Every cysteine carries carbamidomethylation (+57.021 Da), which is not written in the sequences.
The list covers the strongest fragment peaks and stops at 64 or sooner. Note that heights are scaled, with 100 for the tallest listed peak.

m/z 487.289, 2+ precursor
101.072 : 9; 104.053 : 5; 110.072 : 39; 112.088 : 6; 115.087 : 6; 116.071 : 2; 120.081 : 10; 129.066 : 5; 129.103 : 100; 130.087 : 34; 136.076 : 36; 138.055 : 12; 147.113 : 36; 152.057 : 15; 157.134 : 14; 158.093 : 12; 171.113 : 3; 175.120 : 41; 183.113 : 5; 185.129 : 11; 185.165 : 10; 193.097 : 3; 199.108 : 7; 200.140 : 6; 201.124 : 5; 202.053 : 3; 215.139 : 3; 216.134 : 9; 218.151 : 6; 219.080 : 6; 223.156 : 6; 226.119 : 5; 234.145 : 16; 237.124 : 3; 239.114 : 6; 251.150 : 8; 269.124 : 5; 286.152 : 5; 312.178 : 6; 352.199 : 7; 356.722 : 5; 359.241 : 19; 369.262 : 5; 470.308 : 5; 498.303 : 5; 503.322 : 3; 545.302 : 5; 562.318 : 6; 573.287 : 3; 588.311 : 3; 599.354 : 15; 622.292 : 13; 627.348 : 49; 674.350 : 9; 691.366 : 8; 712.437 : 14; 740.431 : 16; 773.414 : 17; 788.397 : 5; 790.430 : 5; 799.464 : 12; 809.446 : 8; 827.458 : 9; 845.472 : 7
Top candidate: LVREELSK (near certain)
Modifications: none | Theoretical neutral mass: 972.5604 Da | Backbone bonds with an ion: 5 of 7 | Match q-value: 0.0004 | Organism: Neurospora crassa | Order taken from the database: L1-R3
Fragment ions:
  129.103 y1-H2O+
  627.348 b5+
  147.113 y1+
  130.087 y1-NH3+
  234.145 y2+
  740.431 b6+
  599.354 a5+
  712.437 a6+
  799.464 a7+
  185.165 a2+
  216.134 y2-H2O+
  827.458 b7+
  809.446 b7-H2O+
  112.088 imm R-NH3
  498.303 b4+
  470.308 a4+
  369.262 b3+

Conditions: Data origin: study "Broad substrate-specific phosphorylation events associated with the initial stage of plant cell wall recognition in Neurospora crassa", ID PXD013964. Sample source (organism): Neurospora crassa. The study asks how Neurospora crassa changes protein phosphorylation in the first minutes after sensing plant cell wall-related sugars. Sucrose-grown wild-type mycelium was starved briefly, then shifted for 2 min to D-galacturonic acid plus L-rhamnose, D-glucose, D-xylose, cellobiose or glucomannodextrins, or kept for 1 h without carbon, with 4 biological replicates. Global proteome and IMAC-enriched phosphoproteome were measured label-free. Cleavage enzyme: trypsin. The data come from Q Exactive.